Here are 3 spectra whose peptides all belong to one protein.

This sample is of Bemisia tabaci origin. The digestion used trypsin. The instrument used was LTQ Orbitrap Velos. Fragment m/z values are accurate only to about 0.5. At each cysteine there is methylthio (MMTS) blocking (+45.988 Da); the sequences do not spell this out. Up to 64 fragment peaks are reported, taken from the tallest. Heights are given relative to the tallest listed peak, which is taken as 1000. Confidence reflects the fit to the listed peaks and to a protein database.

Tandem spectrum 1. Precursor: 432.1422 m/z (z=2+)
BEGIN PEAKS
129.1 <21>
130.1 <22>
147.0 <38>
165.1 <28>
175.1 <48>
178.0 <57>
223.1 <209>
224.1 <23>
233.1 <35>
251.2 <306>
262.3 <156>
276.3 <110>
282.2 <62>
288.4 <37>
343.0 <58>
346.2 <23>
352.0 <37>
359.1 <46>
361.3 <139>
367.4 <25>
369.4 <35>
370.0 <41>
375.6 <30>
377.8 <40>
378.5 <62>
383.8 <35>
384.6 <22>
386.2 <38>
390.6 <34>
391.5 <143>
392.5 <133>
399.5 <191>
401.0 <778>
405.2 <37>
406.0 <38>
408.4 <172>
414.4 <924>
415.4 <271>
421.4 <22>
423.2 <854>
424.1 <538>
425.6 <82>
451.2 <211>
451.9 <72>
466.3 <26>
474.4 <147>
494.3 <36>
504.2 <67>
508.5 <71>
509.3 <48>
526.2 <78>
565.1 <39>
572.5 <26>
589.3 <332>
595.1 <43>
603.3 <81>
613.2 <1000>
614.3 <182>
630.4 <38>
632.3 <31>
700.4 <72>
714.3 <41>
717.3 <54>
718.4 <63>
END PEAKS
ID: CTSTCEK
Confidence in the match: 99%
Identified fragments: 223.1 a2, 233.1 b2-H2O, 251.2 b2, 276.3 y2, 423.2 precursor-H2O²⁺, 613.2 y5, 614.3 y5 isotope, 717.3 b6

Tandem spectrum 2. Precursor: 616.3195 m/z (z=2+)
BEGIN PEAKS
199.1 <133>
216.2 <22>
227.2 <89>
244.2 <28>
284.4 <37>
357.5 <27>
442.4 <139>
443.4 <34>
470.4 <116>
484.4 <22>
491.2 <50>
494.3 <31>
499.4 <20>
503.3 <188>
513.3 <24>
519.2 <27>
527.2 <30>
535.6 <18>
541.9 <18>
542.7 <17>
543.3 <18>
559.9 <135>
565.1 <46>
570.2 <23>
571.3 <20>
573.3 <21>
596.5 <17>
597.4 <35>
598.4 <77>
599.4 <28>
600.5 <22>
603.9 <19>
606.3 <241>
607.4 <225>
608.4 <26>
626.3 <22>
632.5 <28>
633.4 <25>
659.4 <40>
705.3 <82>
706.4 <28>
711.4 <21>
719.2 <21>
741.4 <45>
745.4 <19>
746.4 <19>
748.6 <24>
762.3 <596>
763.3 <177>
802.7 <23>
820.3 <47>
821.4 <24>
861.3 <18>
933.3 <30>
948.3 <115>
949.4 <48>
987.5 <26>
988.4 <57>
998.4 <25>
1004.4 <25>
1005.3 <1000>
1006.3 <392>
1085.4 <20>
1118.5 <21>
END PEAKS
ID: IIGWGVDEQSK
Confidence in the match: 99%
Identified fragments: 199.1 a2, 216.2 y2-H2O, 227.2 b2, 470.4 b4, 491.2 y4, 503.3 y9²⁺, 527.2 b5, 559.9 y10²⁺, 598.4 a6, 606.3 y5, 626.3 b6, 705.3 y6, 706.4 y6 isotope, 741.4 b7, 762.3 y7, 763.3 y7 isotope, 948.3 y8, 949.4 y8 isotope, 987.5 y9-H2O, 988.4 y9-NH3, 998.4 b9, 1005.3 y9, 1006.3 y9 isotope, 1085.4 b10, 1118.5 y10

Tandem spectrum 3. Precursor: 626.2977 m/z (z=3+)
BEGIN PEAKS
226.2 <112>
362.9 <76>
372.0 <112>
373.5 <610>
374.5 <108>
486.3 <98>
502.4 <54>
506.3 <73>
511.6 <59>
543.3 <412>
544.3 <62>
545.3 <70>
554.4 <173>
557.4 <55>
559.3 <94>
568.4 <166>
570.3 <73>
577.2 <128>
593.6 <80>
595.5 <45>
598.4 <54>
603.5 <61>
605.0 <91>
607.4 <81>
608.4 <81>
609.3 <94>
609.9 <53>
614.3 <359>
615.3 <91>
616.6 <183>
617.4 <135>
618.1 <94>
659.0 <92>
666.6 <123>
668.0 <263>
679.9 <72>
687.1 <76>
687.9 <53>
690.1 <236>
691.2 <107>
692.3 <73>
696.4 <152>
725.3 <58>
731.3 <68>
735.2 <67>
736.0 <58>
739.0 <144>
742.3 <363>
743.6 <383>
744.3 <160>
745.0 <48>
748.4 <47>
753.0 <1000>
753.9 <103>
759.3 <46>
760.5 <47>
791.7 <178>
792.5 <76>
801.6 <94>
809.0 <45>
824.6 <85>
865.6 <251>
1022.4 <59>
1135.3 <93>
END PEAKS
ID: GKGECGIEDSIQAGLPKE
Confidence in the match: 99%
Identified fragments: 372.0 b4 or y7²⁺, 486.3 y4, 511.6 b10²⁺, 543.3 y5, 544.3 y5 isotope, 559.3 b11-H2O²⁺, 568.4 b11²⁺, 577.2 b17³⁺, 593.6 y11²⁺, 607.4 y17³⁺, 614.3 y6, 615.3 y6 isotope, 668.0 b13²⁺, 696.4 b14²⁺, 725.3 y7-NH3, 742.3 y7, 753.0 b15²⁺, 801.6 b16²⁺, 865.6 b17²⁺, 1022.4 b10, 1135.3 b11

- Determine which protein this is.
  Peptidase C1A papain C-terminal domain-containing protein (BEMITA_LOCUS5448, A0A9P0F049).

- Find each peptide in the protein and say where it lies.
  CTSTCEK (215-221), IIGWGVDEQSK (290-300), GKGECGIEDSIQAGLPKE (325-342).

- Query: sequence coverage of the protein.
  They cover 36 of 342 residues (11%).